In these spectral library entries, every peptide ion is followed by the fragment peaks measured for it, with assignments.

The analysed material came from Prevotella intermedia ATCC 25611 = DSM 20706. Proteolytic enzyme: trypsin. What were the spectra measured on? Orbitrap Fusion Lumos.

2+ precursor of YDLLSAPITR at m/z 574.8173
86.096; 21 (immonium L/I)
120.080; 4
129.102; 3
136.075; 20 (immonium Y)
175.119; 7 (y1)
199.180; 8 (int LL-CO)
201.123; 4 (int LS)
226.082; 3
227.175; 4 (int LL)
229.118; 4 (int DL)
233.092; 6
244.093; 6
251.102; 9 (a2)
279.097; 39 (b2)
286.140; 6
346.176; 3
360.155; 5
364.186; 5 (a3)
392.181; 24 (b3)
404.225; 7
469.276; 5 (y4-NH3)
486.303; 25 (y4)
517.308; 5
518.280; 6
557.340; 19 (y5)
612.382; 4
634.330; 4
635.333; 8
644.372; 100 (y6)
664.377; 10
747.413; 3
748.416; 8
757.455; 46 (y7)
775.425; 4
792.435; 9
870.539; 20 (y8)
938.500; 4
985.565; 10 (y9)
1033.550; 3
1035.557; 3
Estimated confidence: high

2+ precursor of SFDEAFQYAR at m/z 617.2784
86.096; 26
120.080; 22 (immonium F)
129.102; 10
147.112; 9
157.133; 69
175.118; 12 (y1)
185.128; 60
207.112; 100 (a2)
218.149; 12
229.129; 12 (y2-NH3)
235.107; 21 (b2)
245.077; 13 (int DE)
246.155; 9 (y2)
258.448; 8
263.102; 11 (int FD)
268.425; 8
331.233; 8
350.134; 20 (b3)
372.178; 9
372.950; 8
401.258; 9
402.270; 16
409.474; 9
537.278; 8 (y4)
607.855; 8
636.650; 9
643.384; 9
684.345; 46 (y5)
719.301; 12
755.382; 39 (y6)
793.407; 18
829.448; 8
866.411; 8 (y7-H2O)
884.425; 32 (y7)
921.468; 21
978.490; 49
982.440; 10
993.494; 10
999.450; 79 (y8)
1049.524; 54
Estimated confidence: high

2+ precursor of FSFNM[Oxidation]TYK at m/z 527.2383
84.080; 2 (immonium K-NH3)
86.096; 5
104.052; 9 (immonium M)
120.080; 100 (immonium F)
129.102; 5 (y1-H2O)
130.086; 3 (y1-NH3)
136.075; 3 (immonium Y)
146.063; 2
147.113; 6 (y1)
162.091; 8
173.128; 2
189.102; 2
191.084; 4
207.113; 31 (a2)
217.097; 2 (b2-H2O)
219.080; 2
235.107; 12 (b2)
310.176; 3 (y2)
363.187; 2
410.188; 2 (y6²⁺)
411.223; 4 (y3)
476.271; 2
494.261; 2 (y4-CH4SO)
558.258; 4 (y4)
608.303; 6 (y5-CH4SO)
655.271; 2 (y5-NH3)
672.301; 13 (y5)
719.355; 2
720.358; 4
755.371; 14 (y6-CH4SO)
819.369; 17 (y6)
824.390; 2
832.440; 2
833.442; 4
842.402; 17 (y7-CH4SO)
888.390; 3 (y7-H2O)
906.401; 24 (y7)
916.385; 2
919.468; 2
920.474; 9
Estimated confidence: high

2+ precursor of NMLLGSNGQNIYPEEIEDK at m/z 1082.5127
129.102; 4 (y1-H2O)
147.112; 5 (y1)
170.092; 11
218.095; 19 (a2)
227.102; 5 (int PE)
246.090; 36 (b2)
262.139; 9 (y2)
300.134; 3
331.180; 4 (a3)
341.163; 4 (b3-H2O)
342.147; 4 (b3-NH3)
356.144; 17 (int PEE)
359.174; 50 (b3)
373.171; 12 (y3-H2O)
391.181; 10 (y3)
469.228; 9 (int PEEI)
472.258; 3 (b4)
504.266; 11 (y4)
519.209; 4 (int YPEE)
598.271; 7 (int PEEIE)
615.295; 3 (y5-H2O)
632.290; 3
633.307; 11 (y5)
654.284; 5
671.309; 4
713.297; 11 (int PEEIED)
762.345; 5 (y6)
817.348; 3
841.392; 6 (y7-H2O)
859.402; 100 (y7)
876.359; 4
1004.451; 5 (y8-H2O)
1022.465; 37 (y8)
1135.546; 8 (y9)
1249.588; 9 (y10)
1434.667; 7 (y12)
1548.708; 3 (y13)
1675.743; 3 (y15-NH3)
1692.763; 9 (y15)
1805.845; 5 (y16)
Estimated confidence: high

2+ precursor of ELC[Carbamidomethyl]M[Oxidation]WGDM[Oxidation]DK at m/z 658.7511
120.080; 9
129.102; 40 (y1-H2O)
133.043; 52 (immonium C(cam))
136.076; 9
147.113; 18 (y1)
153.066; 13
175.119; 13
197.128; 24
199.180; 9
215.139; 64 (a2)
216.080; 12
217.065; 9
225.123; 14 (b2-H2O)
227.048; 9
243.134; 15 (b2)
262.140; 14 (y2)
308.073; 24 (int C[Carbamidomethyl]M[Oxidation])
385.154; 67 (b3-H2O)
403.165; 9 (b3)
409.175; 22 (y3)
441.180; 35
460.203; 8 (y4-CH4SO)
517.226; 35 (y5-CH4SO)
524.202; 18 (y4)
532.190; 10 (b4-H2O)
534.304; 8
537.688; 29 (y8²⁺)
553.720; 8
581.223; 100 (y5)
617.750; 12
703.305; 56 (y6-CH4SO)
767.303; 90 (y6)
786.341; 12
790.326; 8
850.339; 37 (y7-CH4SO)
914.339; 23 (y7)
946.369; 11
1010.370; 34 (y8-CH4SO)
1074.367; 19 (y8)
1085.553; 13
Estimated confidence: high

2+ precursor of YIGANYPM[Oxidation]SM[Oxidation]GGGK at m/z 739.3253
136.075; 57 (immonium Y)
233.091; 4
237.123; 11
243.108; 15 (int GAN)
249.159; 100 (a2)
250.118; 6 (int NY-CO)
277.154; 21 (b2)
278.113; 3 (int NY)
318.177; 8 (y4)
334.176; 28 (b3)
361.150; 4
377.218; 6
378.177; 10
398.669; 8 (y8²⁺)
406.172; 8 (int GANY)
465.212; 5 (y5)
474.234; 17
488.245; 6 (y6-CH4SO)
502.229; 7 (b5-NH3)
519.255; 5 (b5)
524.214; 4
552.244; 9 (y6)
637.297; 5
668.335; 22
682.318; 3 (b6)
699.279; 5 (y7)
714.322; 5
732.333; 68 (y8-CH4SO)
778.320; 5 (y8-H2O)
796.331; 63 (y8)
831.398; 4
895.396; 14 (y9-CH4SO)
945.439; 5
959.393; 13 (y9)
1009.437; 12 (y10-CH4SO)
1073.439; 7 (y10)
1073.493; 7
1080.472; 4 (y11-CH4SO)
1137.496; 29 (y12-CH4SO)
1201.494; 21 (y12)
Estimated confidence: high